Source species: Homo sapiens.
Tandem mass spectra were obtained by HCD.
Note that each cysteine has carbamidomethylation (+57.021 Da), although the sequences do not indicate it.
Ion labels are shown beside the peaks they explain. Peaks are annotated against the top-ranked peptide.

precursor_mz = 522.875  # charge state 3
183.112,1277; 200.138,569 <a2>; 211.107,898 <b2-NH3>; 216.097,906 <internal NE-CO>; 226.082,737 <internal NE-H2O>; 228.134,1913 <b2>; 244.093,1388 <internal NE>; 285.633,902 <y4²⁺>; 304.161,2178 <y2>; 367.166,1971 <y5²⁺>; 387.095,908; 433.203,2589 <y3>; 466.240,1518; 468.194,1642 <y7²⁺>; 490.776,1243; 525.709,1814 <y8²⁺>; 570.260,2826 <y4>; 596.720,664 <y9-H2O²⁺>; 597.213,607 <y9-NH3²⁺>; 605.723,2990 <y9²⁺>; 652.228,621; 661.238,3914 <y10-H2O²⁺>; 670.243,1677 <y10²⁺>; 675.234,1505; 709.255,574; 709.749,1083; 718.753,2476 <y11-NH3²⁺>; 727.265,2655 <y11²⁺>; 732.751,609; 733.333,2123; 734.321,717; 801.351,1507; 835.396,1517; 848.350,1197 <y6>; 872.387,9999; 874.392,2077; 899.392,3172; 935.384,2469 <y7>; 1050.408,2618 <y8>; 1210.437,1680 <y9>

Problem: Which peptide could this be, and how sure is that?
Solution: INECDSDYHEER
Match probability: 99%

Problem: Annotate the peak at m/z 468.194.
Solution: At m/z 468.194 the ion is y7²⁺, which denotes the last 7 residues (SDYHEER), charge 2+.

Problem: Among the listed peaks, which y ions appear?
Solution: y2, y3, y4, y5, y6, y7, y8, y9, y10 and y11.

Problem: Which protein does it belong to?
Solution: Ubiquitin carboxyl-terminal hydrolase 9X (USP9X, Q93008), residues 861 to 872.

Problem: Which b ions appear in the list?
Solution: b2.